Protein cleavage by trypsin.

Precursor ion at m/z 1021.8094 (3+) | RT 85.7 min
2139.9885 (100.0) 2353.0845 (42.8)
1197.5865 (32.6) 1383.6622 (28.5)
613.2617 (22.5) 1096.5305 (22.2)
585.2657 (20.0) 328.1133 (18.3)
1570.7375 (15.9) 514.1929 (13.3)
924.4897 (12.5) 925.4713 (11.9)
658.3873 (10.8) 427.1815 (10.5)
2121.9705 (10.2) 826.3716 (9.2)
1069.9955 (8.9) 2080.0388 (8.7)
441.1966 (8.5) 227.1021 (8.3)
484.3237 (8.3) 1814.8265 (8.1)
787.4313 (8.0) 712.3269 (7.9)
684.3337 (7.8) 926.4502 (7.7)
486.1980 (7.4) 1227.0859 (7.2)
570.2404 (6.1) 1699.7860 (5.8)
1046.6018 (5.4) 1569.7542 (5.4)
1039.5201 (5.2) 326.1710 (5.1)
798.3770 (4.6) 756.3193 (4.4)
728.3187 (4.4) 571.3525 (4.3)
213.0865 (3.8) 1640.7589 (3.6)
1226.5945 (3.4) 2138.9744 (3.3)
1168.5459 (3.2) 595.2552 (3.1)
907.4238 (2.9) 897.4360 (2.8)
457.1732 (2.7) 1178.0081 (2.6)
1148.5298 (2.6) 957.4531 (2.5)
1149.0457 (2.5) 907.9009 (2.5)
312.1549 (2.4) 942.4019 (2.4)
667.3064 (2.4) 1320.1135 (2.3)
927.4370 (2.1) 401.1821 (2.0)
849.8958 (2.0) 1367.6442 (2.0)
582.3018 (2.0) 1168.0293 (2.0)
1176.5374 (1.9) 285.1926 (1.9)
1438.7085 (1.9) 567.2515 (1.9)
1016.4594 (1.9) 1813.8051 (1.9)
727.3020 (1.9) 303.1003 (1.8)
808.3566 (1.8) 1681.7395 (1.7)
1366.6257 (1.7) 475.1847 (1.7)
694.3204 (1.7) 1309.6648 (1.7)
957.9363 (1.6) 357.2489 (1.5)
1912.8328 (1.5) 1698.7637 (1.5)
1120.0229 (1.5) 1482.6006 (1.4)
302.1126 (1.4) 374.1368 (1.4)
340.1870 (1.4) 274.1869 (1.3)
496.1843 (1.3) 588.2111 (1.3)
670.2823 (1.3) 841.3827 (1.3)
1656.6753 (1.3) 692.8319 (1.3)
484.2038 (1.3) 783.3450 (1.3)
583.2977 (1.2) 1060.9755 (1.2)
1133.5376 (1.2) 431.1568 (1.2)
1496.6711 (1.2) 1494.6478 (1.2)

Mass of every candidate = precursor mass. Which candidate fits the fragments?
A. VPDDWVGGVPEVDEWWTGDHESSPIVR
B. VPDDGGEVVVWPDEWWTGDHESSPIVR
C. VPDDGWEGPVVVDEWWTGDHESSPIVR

A, that is, VPDDWVGGVPEVDEWWTGDHESSPIVR. Matches (b and y ions) = 22 for A, 19 for B and 20 for C.

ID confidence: 0.99
Annotated peaks: 274.1869: y(2), 312.1549: b(3), 326.1710: internal VPE, 328.1133: internal PDD, 401.1821: internal DWV, 427.1815: b(4), 431.1568: internal DEW, 441.1966: internal PEVD, 484.3237: y(4), 514.1929: internal PDDW, 570.2404: internal PEVDE, 571.3525: y(5), 585.2657: a(5), 595.2552: b(5)-H2O, 613.2617: b(5), 658.3873: y(6), 670.2823: internal PDDWVG, 684.3337: a(6), 694.3204: b(6)-H2O, 712.3269: b(6), 756.3193: internal PEVDEW, 787.4313: y(7), 798.3770: a(8), 808.3566: b(8)-H2O, 826.3716: b(8), 841.3827: y(14)-NH3 2+, 849.8958: y(14) 2+, 924.4897: y(8), 1039.5201: y(9), 1060.9755: y(18)-H2O 2+, 1069.9955: y(18) 2+, 1096.5305: y(10), 1133.5376: b(11)-H2O, 1168.0293: y(21)-NH3 2+, 1176.5374: y(21) 2+, 1197.5865: y(11), 1366.6257: y(12)-NH3, 1367.6442: y(24)-H2O 2+, 1383.6622: y(12), 1569.7542: y(13), 1681.7395: y(14)-NH3, 1698.7637: y(14), 1813.8051: y(15), 2121.9705: y(18)-NH3, 2138.9744: y(18)